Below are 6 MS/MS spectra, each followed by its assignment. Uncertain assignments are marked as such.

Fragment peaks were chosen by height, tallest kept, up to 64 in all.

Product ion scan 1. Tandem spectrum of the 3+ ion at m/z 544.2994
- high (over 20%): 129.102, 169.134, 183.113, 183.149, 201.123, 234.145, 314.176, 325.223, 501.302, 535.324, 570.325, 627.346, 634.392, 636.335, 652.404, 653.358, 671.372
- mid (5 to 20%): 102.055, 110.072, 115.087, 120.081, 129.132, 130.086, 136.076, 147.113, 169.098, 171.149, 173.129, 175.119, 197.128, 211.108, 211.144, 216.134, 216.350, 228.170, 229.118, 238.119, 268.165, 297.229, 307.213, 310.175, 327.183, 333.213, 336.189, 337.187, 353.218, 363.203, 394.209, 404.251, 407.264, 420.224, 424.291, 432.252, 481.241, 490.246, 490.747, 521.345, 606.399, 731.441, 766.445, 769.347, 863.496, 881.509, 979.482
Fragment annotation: a1 = 102.055, y1-H2O = 129.102, y1-NH3 = 130.086, y1 = 147.113, PA internal = 169.098, PV-CO internal = 169.134, PI-CO internal = 183.149, PV internal = 197.128, a2 = 201.123, b2-H2O = 211.108, PI internal = 211.144, y2-H2O = 216.134, VK internal = 228.170, b2 = 229.118, y2 = 234.145, b5-H2O^2 = 268.165, b3-H2O = 310.175, VKP internal = 325.223, y3 = 333.213, y7-H3PO4^2 = 336.189, y4 = 404.251, PVPI internal = 407.264, VVKP internal = 424.291, y9-H2O^2 = 481.241, y9^2 = 490.246, y9^2 isotope = 490.747, y5 = 501.302, b5-H2O = 535.324, y6-H3PO4 = 570.325, b6-H2O = 634.392, b6 = 652.404, y7-H3PO4 = 671.372, b7-H2O = 731.441, y7 = 769.347, y9-H3PO4 = 881.509, y9 = 979.482
Proposed peptide: EVVKPVPITS[+79.9663]PAVSK
Match confidence: 95%
Theoretical neutral mass: 1629.8743 Da; Protein: PDZ and LIM domain protein 5 (PDLIM5, Q96HC4)

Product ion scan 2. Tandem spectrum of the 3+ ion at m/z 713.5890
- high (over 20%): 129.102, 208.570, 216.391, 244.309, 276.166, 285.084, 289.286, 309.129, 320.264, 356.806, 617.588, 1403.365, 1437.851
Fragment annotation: none
Proposed peptide: not identified

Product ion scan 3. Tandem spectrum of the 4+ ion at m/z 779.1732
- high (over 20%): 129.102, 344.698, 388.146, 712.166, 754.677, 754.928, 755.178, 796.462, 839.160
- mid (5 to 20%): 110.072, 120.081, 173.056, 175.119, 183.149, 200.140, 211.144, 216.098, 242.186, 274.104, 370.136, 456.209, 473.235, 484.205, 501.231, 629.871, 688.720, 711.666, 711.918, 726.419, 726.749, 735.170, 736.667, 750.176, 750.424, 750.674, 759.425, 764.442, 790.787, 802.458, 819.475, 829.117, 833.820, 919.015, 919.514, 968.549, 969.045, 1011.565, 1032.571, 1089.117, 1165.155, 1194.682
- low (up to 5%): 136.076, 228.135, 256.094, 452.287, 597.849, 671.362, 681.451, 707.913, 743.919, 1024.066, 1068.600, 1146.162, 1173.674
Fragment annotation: none
Proposed peptide: no reliable match

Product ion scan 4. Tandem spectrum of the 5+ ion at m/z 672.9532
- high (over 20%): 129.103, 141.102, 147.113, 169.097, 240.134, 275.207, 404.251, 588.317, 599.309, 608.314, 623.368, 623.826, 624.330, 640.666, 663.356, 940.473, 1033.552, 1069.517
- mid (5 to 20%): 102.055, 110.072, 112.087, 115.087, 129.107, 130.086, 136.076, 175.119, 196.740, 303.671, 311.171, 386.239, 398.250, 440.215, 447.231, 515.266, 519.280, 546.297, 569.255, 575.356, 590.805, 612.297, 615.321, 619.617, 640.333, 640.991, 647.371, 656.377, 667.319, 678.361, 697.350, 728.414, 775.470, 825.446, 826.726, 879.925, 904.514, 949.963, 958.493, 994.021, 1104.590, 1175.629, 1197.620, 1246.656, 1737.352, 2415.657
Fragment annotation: none
Proposed peptide: none found

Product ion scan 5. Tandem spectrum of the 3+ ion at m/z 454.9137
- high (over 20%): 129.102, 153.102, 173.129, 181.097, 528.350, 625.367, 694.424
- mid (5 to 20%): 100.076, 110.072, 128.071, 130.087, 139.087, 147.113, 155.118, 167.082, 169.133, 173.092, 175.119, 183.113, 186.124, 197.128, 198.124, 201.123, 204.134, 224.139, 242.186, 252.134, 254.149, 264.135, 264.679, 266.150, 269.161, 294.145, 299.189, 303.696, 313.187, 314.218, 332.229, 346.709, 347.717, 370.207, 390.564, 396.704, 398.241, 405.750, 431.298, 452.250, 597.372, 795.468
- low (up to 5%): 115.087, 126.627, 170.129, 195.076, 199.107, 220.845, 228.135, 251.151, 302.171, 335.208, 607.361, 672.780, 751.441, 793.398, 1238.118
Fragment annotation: none
Proposed peptide: unidentified

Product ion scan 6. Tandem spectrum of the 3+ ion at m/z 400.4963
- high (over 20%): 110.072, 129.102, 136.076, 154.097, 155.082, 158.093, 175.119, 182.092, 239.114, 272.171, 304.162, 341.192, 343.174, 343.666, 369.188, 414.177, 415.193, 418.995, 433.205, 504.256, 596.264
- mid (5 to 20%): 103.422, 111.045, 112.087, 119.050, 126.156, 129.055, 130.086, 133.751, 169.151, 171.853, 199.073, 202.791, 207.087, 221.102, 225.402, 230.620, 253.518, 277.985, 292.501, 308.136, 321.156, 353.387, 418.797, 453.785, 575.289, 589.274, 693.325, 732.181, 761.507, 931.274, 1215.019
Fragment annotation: immonium H = 110.072, immonium R-NH3 = 112.087, immonium Y = 136.076, y1-NH3 = 158.093, y1 = 175.119, y2 = 304.162, y3-H2O = 415.193, y3 = 433.205, y4 = 596.264, y5 = 693.325
Proposed peptide: TTHS[+79.9663]PYEER
Match confidence: 75%
Other possibilities: TT[+79.9663]HSPYEER - 15%; T[+79.9663]THSPYEER - 10%
Protein: Putative RNA-binding protein 15B (RBM15B, Q8NDT2)

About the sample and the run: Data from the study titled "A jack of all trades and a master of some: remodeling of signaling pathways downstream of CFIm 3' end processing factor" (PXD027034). This one is from Homo sapiens. Data acquired on Q Exactive HF.